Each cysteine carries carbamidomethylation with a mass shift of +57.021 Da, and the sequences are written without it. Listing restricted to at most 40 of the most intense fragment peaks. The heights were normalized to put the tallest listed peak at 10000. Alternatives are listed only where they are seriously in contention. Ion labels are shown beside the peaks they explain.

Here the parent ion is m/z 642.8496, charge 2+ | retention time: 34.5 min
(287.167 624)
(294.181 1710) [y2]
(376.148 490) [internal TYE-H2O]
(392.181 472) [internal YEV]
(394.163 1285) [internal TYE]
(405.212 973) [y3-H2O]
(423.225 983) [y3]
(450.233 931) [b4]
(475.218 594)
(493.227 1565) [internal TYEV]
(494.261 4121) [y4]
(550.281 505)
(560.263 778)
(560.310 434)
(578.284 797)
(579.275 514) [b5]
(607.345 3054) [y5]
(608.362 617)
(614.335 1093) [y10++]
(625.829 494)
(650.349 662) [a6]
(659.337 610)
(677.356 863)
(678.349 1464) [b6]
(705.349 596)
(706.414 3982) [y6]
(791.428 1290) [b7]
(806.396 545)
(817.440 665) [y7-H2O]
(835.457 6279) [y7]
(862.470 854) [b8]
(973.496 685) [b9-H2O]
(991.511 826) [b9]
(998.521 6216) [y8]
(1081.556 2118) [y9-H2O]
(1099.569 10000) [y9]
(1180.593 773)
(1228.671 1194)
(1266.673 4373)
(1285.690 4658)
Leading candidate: GKTYEVIAEFK (0.99)
Mods: none | Error: +6.6 ppm | Cleavages seen: 9 of 10 | Cleavage: one end was not made by the enzyme | Residues whose order the peaks leave open: F10-K11

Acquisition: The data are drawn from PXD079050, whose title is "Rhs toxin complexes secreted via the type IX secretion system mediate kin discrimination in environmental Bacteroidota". The biological source of the sample is Chryseobacterium nematophagum. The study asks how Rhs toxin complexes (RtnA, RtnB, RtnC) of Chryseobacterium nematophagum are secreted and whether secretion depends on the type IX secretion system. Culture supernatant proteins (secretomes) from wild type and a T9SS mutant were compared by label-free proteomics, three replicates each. The sample: material: culture supernatant (secreted proteins); time: overnight culture; extract: TCA precipitation. Proteins were proteolysed with trypsin. The mass spectrometer used for acquisition was timsTOF HT.